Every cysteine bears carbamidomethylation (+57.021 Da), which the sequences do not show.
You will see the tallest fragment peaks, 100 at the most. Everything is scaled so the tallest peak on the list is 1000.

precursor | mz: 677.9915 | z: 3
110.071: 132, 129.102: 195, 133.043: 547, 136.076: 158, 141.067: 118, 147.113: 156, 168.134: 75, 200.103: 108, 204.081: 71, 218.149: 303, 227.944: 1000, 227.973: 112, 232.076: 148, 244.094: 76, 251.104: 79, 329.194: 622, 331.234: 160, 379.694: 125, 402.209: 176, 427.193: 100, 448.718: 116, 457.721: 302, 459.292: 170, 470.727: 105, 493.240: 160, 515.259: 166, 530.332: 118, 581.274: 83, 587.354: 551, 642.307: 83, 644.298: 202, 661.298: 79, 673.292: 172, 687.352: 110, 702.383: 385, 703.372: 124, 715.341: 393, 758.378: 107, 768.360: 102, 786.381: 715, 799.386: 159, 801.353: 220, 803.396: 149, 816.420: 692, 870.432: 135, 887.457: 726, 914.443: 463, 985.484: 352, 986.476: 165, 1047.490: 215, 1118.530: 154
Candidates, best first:
- LTYHEAAQACANDGAQIAK | 0.99
Calculated monoisotopic mass: 2030.9480 Da | Precursor mass error: +2.3 ppm | Intensity explained: 70% | Bonds covered: 15 of 18 | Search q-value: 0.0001 | Taxon: Heterocephalus glaber | Order not shown by the fragments: L1-H4
Assignments: 147.11 y1; 218.15 y2; 331.23 y3; 459.29 y4; 530.33 y5; 587.35 y6; 702.38 y7; 816.42 y8; 887.46 y9; 1047.49 y10; 1118.53 y11; 515.26 b4; 644.30 b5; 715.34 b6; 786.38 b7; 914.44 b8; 457.72 b8++; 985.48 b9; 493.24 b9++; 129.10 y1-H2O; 799.39 y8-NH3; 870.43 y9-NH3; 768.36 b7-H2O; 448.72 b8-H2O++; 758.38 a7; 200.10 internal AQ; 204.08 internal AC-CO; 232.08 internal AC; 244.09 internal DGA; 110.07 imm H; 133.04 imm C(cam); 136.08 imm Y

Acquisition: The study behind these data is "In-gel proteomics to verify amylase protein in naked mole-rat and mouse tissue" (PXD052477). Species listed for the study: Mus musculus and Heterocephalus glaber. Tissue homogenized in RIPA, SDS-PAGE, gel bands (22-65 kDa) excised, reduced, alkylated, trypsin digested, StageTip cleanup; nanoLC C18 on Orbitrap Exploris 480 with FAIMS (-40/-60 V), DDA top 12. Sample details: extract: in-gel tryptic digest. The peptides come from proteins digested with trypsin. Instrument: Orbitrap Exploris 480; fragmentation: HCD.